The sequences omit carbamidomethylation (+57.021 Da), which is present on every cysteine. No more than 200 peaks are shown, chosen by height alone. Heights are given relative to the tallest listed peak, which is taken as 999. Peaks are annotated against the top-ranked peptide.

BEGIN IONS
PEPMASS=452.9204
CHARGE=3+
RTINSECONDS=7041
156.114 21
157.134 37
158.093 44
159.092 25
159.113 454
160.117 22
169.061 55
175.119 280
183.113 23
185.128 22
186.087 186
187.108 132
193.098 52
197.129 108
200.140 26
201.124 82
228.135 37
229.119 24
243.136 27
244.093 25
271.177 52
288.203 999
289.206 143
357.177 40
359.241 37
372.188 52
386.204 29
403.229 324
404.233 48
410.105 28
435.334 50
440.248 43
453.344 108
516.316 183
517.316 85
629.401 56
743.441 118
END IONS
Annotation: y1-NH3 158.093; a2 159.113; a2 M+1 160.117; y1 175.119; internal-GQ 186.087; b2 187.108; internal-NL-CO 200.140; internal-LD-CO 201.124; internal-NL 228.135; internal-LD 229.119; internal-LE 243.136; internal-EN 244.093; y2-NH3 271.177; y2 288.203; y2 M+1 289.206; internal-LEN 357.177; b4 372.188; y3-NH3 386.204; y3 403.229; y3 M+1 404.233; y4 516.316; y4 M+1 517.316; y5 629.401; y6 743.441
Leading candidate: SVGQLENLLDIR
Estimated probability: 0.99
Mods: none
Formula: C58H101N17O20
Error: -1.1 ppm
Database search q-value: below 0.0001
Organism: Ruegeria pomeroyi
Observed mass: 1355.739 Da

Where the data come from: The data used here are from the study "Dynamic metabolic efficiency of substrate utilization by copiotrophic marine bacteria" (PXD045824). The study's record names Alteromonas macleodii and Ruegeria pomeroyi DSS-3. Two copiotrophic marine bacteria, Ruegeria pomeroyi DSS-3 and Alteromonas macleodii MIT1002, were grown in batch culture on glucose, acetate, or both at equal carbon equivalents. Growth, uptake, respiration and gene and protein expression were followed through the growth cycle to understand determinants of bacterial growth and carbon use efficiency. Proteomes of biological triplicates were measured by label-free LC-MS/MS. Experimental condition: strain: DSS-3; material: cells; medium: acetate. Cleavage enzyme: trypsin. Tandem mass spectra were obtained on Orbitrap Fusion.